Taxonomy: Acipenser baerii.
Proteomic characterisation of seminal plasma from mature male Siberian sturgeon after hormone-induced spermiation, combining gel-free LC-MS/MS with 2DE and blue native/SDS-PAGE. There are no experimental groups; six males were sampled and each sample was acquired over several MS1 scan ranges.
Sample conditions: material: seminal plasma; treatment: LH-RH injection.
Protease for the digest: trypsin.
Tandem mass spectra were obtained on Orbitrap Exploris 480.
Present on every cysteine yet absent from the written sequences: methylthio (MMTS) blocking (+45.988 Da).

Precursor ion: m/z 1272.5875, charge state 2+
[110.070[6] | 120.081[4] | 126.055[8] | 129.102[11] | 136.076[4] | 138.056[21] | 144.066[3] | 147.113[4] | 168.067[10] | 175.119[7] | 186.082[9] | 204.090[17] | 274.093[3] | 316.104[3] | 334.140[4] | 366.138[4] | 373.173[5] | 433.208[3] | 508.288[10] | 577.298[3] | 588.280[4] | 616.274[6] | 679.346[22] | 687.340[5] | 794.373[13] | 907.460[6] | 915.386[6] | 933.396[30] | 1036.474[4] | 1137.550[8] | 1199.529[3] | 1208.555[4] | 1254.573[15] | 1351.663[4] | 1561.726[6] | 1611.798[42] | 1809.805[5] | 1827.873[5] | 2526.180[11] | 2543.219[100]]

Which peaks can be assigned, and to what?
175.119 [y1 +R], 508.288 [y4 +LYG], 679.346 [y6 +GN], 794.373 [y7 +N(deam)], 907.460 [y8 +I], 1137.550 [y10 +TE], 1351.663 [y12 +TL], 1611.798 [y14 +PY], 1827.873 [y16 +TD], 1208.555 [y21²⁺], 373.173 [b3 +KED], 616.274 [b5 +GW], 933.396 [b8 +TTD], 1199.529 [y21-H2O²⁺], 915.386 [b8-H2O], 588.280 [a5], 136.076 [Y immonium]

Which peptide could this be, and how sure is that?
KEDGWTTDPYTLTEIN(deam)GNLYGR [almost certain]

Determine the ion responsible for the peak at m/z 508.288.
m/z: 508.288 | Ion: y4 | Description: the last 4 residues (LYGR), charge 1+

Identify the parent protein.
Cytosolic non-specific dipeptidase (EOD39_16164, A0A444V6J6, Acipenser ruthenus), residues 423 to 444; number of other genes with the same peptide: 2.

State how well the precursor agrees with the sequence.
Calculated m/z 1272.5981 implies an error of -8.3 ppm.